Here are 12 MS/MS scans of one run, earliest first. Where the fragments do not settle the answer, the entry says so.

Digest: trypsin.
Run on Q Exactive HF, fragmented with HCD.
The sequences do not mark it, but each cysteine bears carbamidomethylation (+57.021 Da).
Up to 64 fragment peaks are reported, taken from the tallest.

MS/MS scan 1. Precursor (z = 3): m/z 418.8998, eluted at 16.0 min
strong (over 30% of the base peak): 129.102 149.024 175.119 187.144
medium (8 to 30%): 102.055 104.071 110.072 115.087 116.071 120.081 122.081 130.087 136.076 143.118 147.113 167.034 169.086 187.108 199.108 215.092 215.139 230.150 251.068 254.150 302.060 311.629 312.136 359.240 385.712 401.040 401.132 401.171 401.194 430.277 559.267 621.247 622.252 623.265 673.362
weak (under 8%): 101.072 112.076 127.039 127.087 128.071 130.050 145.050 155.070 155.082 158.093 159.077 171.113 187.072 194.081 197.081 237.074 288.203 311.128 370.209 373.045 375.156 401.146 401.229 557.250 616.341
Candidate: no confident match

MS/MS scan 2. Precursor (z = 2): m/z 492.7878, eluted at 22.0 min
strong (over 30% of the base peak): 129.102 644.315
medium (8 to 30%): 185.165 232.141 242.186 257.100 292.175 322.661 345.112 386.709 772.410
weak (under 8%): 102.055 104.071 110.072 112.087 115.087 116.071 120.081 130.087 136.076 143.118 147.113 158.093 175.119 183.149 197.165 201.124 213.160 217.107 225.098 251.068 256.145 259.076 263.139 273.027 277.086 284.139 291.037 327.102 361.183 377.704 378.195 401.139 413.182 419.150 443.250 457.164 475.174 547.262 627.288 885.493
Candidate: VLKPWEGR, 99%
Identified fragments: 644.315 y5; 185.165 a2; 386.709 y6^2; 772.410 y6; 322.661 y5^2; 242.186 LK internal; 232.141 y2; 175.119 y1; 547.262 y4; 213.160 b2; 378.195 y6-NH3^2; 627.288 y5-NH3; 284.139 PW internal; 361.183 y3; 413.182 PWE internal; 885.493 y7; 256.145 PW-CO internal; 377.704 y6-H2O^2; 112.087 Imm-R-NH3; 158.093 y1-NH3; 102.055 Imm-E; 443.250 y7^2

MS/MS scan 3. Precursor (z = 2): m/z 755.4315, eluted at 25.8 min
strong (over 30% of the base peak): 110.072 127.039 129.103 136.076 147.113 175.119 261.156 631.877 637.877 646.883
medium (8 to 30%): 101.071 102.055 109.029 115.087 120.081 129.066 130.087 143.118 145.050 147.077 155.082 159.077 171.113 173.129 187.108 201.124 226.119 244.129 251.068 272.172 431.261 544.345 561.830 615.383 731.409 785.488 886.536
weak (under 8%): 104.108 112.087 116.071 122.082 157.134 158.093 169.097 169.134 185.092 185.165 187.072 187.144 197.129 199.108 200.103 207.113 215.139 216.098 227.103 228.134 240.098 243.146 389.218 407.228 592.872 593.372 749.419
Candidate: unknown

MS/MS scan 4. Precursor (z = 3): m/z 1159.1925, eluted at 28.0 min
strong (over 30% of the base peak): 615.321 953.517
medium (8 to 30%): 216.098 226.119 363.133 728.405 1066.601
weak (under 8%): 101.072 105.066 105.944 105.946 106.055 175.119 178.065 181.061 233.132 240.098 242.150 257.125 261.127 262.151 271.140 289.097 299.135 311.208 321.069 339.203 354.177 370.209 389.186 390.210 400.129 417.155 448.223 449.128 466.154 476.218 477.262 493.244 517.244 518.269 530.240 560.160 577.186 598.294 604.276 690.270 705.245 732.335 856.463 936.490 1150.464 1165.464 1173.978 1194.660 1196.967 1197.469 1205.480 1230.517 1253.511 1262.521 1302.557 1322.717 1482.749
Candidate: SQM(+15.99)LQQSSCHVM(+15.99)QQQCCQQLPQIPQQSR, 99%
Identified fragments: 615.321 y5; 953.517 y8; 363.133 b3; 1066.601 y9; 226.119 PQ internal; 728.405 y6; 216.098 b2; 339.203 QLP internal; 262.151 y2; 476.218 b4; 175.119 y1; 598.294 y5-NH3; 477.262 y8^2; 604.276 b5; 577.186 QQCC internal; 417.155 QQC internal; 1194.660 y10; 389.186 QM(+15.99)L internal; 390.210 y3; 449.128 QCC internal; 289.097 QC internal; 257.125 QQ internal; 856.463 y7; 936.490 y8-NH3; 261.127 M(+15.99)L internal; 233.132 M(+15.99)L-CO internal; 518.269 y4; 101.072 Imm-Q; 1197.469 b19-NH3^2 13C; 732.335 b6; 1302.557 b11; 299.135 b3-CH4SO; 1205.480 b19^2; 448.223 a4; 354.177 PQQ internal; 1482.749 y12; 242.150 LQ internal; 1253.511 b20-NH3^2; 321.069 CC internal; 1322.717 y11; 517.244 QM(+15.99)LQ internal; 370.209 LQQ internal; 1196.967 b19-NH3^2; 530.240 CQQL internal

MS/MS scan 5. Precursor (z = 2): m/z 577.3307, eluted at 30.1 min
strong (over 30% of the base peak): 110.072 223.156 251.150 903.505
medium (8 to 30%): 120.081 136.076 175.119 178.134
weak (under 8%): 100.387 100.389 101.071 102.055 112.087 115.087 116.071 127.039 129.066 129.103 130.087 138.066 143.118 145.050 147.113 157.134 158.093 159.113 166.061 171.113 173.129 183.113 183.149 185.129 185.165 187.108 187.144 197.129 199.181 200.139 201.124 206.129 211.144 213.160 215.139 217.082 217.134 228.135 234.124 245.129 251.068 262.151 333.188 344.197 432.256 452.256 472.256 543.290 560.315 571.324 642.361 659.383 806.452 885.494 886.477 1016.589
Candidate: HLPFVQVASR, 99%
Identified fragments: 903.505 y8; 223.156 a2; 251.150 b2; 110.072 Imm-H; 175.119 y1; 120.081 Imm-F; 452.256 y8^2; 245.129 PF internal; 659.383 y6; 217.134 PF-CO internal; 472.256 PFVQ internal; 806.452 y7; 1016.589 y9; 560.315 y5; 143.118 VA-CO internal; 886.477 y8-NH3; 571.324 PFVQV internal; 344.197 PFV internal; 101.071 Imm-Q; 183.149 LP-CO internal; 112.087 Imm-R-NH3; 432.256 y4; 158.093 y1-NH3; 228.135 VQ internal; 885.494 y8-H2O; 211.144 LP internal; 642.361 y6-NH3; 262.151 y2; 333.188 y3; 171.113 VA internal; 200.139 VQ-CO internal; 543.290 y5-NH3

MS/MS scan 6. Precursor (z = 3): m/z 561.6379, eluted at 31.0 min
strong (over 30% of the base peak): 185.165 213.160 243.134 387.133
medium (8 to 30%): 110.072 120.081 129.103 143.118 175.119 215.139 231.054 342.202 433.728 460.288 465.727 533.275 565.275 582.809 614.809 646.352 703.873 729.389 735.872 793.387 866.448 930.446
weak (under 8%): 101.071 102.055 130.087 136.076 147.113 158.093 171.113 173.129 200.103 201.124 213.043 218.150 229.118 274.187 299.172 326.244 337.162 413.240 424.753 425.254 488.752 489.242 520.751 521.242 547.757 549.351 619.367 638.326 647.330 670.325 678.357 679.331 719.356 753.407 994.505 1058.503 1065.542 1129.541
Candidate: no confident match

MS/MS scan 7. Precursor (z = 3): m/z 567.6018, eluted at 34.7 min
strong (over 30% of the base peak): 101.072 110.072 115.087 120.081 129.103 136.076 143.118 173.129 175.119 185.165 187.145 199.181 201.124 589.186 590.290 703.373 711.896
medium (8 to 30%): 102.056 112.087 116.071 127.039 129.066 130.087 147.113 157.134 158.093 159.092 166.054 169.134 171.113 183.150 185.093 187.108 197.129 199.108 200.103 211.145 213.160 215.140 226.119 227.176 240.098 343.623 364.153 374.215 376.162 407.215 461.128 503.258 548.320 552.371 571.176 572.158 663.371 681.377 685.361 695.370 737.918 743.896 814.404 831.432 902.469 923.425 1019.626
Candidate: none found

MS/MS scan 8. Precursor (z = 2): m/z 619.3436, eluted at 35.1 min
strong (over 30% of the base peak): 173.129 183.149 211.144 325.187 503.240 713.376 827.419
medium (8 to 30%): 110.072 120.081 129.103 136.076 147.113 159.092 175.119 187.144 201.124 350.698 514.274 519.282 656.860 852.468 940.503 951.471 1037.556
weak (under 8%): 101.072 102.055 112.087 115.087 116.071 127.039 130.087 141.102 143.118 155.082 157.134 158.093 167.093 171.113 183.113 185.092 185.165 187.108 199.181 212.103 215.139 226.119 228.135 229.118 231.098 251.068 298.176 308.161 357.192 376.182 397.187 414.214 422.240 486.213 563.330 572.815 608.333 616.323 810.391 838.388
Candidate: SIPINPLPACR, 98%
Identified fragments: 713.376 y6; 183.149 IP-CO internal; 827.419 y7; 325.187 PIN internal; 211.144 IP internal; 503.240 y4; 173.129 a2; 175.119 y1; 1037.556 y9; 201.124 b2; 519.282 y9^2; 940.503 y8; 486.213 y4-NH3; 228.135 IN internal; 616.323 y5; 298.176 b3; 414.214 y7^2; 212.103 NP internal; 183.113 b2-H2O; 357.192 y6^2; 158.093 y1-NH3; 422.240 PINP internal; 810.391 y7-NH3; 112.087 Imm-R-NH3

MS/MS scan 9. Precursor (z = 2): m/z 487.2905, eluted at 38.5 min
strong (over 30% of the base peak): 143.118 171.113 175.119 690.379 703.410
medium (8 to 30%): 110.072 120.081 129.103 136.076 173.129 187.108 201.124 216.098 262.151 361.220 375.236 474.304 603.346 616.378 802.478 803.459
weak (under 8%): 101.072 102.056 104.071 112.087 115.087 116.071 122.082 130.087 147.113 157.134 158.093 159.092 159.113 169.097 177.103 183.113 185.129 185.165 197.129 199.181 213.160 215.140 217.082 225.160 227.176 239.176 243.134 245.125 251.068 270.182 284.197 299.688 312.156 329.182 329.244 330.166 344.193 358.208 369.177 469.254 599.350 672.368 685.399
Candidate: GLISEIVSR, 98%
Identified fragments: 143.118 a2; 690.379 y6; 171.113 b2; 175.119 y1; 803.459 y7; 474.304 y4; 603.346 y5; 262.151 y2; 201.124 IS internal; 361.220 y3; 187.108 VS internal; 173.129 IS-CO internal; 245.125 y2-NH3; 330.166 ISE internal; 215.140 EI-CO internal; 284.197 b3; 158.093 y1-NH3; 217.082 SE internal; 199.181 LI-CO internal; 159.113 VS-CO internal; 672.368 y6-H2O; 102.056 Imm-E; 112.087 Imm-R-NH3; 312.156 ISE-H2O internal; 185.165 IV-CO internal; 183.113 IS-H2O internal; 243.134 EI internal; 213.160 IV internal; 344.193 y3-NH3; 169.097 VS-H2O internal; 227.176 LI internal

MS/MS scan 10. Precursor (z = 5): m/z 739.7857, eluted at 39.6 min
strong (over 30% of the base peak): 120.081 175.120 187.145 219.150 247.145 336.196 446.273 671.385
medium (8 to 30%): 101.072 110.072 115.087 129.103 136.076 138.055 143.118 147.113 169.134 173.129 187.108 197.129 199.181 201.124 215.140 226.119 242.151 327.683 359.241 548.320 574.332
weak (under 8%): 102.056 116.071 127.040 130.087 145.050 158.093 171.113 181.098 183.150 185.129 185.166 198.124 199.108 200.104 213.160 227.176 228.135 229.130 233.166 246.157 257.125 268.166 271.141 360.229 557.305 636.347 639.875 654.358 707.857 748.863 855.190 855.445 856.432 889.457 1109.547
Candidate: unknown

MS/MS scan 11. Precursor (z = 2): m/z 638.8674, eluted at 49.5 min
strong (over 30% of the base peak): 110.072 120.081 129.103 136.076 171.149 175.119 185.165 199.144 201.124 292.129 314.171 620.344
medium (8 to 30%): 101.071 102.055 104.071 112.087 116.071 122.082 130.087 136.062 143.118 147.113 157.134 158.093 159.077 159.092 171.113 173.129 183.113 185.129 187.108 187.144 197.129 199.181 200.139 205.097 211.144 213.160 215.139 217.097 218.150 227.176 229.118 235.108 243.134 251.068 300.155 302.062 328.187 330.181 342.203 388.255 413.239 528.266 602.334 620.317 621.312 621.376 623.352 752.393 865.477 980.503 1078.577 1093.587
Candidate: none found
Seems to contain ions of: LALDIEIATYR, charge 2, m/z 639.36; its peaks: 175.119 y1; 185.129 b2; 413.239 b4; 623.352 y5; 752.393 y6; 865.477 y7; 980.503 y8; 1093.587 y9

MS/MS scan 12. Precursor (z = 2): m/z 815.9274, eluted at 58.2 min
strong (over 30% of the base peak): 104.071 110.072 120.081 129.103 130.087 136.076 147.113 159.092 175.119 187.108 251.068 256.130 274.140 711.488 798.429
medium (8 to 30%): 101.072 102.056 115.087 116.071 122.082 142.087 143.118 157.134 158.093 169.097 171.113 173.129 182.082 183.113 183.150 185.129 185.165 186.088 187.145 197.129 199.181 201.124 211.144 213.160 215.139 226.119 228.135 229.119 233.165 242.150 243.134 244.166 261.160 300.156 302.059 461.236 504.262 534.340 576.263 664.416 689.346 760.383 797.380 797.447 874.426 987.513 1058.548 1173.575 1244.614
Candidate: no reliable match